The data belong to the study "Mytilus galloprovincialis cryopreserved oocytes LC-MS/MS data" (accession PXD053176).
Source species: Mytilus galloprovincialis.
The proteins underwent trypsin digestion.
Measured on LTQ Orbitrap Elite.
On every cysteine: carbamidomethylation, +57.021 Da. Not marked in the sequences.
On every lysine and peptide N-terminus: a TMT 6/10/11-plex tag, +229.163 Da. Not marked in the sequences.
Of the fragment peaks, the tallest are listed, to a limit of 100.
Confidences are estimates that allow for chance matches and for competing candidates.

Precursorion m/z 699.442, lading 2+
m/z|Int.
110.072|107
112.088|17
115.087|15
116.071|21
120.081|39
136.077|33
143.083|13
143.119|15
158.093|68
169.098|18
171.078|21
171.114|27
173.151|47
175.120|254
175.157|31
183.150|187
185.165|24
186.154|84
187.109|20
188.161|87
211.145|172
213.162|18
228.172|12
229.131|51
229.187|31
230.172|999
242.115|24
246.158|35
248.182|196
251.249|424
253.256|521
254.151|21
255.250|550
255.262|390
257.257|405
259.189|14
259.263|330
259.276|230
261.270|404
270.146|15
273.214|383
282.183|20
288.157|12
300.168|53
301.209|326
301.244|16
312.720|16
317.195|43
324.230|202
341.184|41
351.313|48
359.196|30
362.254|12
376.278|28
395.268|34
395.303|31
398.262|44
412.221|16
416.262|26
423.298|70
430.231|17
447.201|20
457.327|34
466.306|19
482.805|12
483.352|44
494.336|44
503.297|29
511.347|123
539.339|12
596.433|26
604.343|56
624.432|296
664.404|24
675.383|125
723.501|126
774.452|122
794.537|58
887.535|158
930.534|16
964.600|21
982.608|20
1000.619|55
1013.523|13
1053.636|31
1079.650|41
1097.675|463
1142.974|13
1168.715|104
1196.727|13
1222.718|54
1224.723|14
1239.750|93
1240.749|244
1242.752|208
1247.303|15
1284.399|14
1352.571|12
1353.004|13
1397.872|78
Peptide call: APILVATSVAAR
Certainty: firm, 99%
Other contenders: -
Modifications: only the fixed ones; Chemical formula: C60[13C]4H113N16[15N]O17; Monoisotopic mass: 1396.8605 Da; Explained intensity: 43%
Fragment ions: imm. R-NH3 = 112.088; y1-NH3 = 158.093; y1 = 175.120; y2-NH3 = 229.131; whole tag = 230.172; y2 = 246.158; int. TSV-H2O = 270.146; a1 = 273.214; int. TSV = 288.157; y3-NH3 = 300.168; b1 = 301.209; y3 = 317.195; int. PIL = 324.230; int. VATS = 359.196; b2 = 398.262; y4 = 416.262; int. PILV = 423.298; a3 = 483.352; int. PILVA = 494.336; y5 = 503.297; b3 = 511.347; a4 = 596.433; y6 = 604.343; b4 = 624.432; y7 = 675.383; b5 = 723.501; y8 = 774.452; b6 = 794.537; y9 = 887.535; b8-H2O = 964.600; y10 = 1000.619; y11 = 1097.675; precursor = 1397.872